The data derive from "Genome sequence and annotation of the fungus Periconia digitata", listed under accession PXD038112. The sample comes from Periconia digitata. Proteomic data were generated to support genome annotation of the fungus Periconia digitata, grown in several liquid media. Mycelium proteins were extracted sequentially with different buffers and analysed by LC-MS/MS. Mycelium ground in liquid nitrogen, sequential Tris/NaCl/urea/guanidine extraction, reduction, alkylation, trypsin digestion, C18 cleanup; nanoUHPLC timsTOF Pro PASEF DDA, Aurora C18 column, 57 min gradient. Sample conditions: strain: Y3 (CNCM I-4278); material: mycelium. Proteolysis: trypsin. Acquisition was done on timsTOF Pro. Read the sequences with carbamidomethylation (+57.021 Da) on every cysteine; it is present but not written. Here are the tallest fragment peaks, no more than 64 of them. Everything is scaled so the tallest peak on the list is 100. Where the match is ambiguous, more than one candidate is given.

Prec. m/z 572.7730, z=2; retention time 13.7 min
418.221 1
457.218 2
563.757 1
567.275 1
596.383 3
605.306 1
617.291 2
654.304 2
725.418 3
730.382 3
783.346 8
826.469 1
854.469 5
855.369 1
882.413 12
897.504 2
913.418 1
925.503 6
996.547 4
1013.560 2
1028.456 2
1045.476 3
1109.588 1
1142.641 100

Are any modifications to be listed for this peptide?
The answer is no.

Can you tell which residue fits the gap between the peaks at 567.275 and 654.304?
Subtraction gives 87.029, which matches the residue mass of serine (S) (87.032).

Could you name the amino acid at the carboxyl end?
Lysine, written K.

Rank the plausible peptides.
  VYVESAAYDK (99%)

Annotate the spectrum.
567.275 → y(5)
654.304 → y(6)
783.346 → y(7)
882.413 → y(8)
1028.456 → y(9)-NH3
1045.476 → y(9)

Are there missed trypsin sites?
None.